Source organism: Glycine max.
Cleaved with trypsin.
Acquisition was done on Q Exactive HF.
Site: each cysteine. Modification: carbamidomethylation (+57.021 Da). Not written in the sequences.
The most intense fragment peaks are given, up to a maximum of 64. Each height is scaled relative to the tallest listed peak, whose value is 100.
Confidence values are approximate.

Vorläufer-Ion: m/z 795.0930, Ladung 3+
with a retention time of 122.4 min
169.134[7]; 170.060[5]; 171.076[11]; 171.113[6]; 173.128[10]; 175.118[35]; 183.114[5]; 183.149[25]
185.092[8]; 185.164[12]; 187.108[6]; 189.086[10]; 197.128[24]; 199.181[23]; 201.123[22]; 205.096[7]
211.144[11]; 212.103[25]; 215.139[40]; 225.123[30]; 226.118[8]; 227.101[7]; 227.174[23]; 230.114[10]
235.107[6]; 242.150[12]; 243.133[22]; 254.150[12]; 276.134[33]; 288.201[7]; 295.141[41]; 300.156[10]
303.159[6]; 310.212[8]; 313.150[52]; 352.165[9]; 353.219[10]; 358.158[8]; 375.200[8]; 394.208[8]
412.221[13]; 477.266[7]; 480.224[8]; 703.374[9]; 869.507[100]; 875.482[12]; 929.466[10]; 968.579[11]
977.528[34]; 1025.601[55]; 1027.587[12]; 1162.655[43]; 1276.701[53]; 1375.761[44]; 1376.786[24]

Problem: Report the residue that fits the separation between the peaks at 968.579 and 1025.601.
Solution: They sit 57.022 apart, and that matches glycine (G) (residue mass 57.021).

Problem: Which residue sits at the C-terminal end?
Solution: R (arginine).

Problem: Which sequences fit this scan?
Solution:
  AASTVGFFQVVNHGVPEELLLR, probable, 90%

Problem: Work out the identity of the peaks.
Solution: 869.507 y_7+, 1025.601 y_9+, 1276.701 y_11+, 313.150 b_4-H2O+, 1375.761 y_12+, 1162.655 y_10+, 295.141 internal FF, 215.139 internal EL-CO, 175.118 y_1+, 977.528 y_17++, 276.134 internal FQ, 225.123 internal EL-H2O, 212.103 b_3-H2O+, 197.128 internal VP, 199.181 internal LL-CO, 227.174 internal LL, 243.133 internal EL, 201.123 internal TV, 412.221 b_5-H2O+, 875.482 y_15++, 254.150 internal GVP, 968.579 y_8+, 171.076 internal ST-H2O, 189.086 internal ST, 173.128 internal TV-CO, 230.114 b_3+, 352.165 internal GFF, 480.224 internal GFFQ, 375.200 internal FQV, 227.101 internal PE, 205.096 internal GF, 288.201 y_2+, 169.134 internal VP-CO, 183.114 internal TV-H2O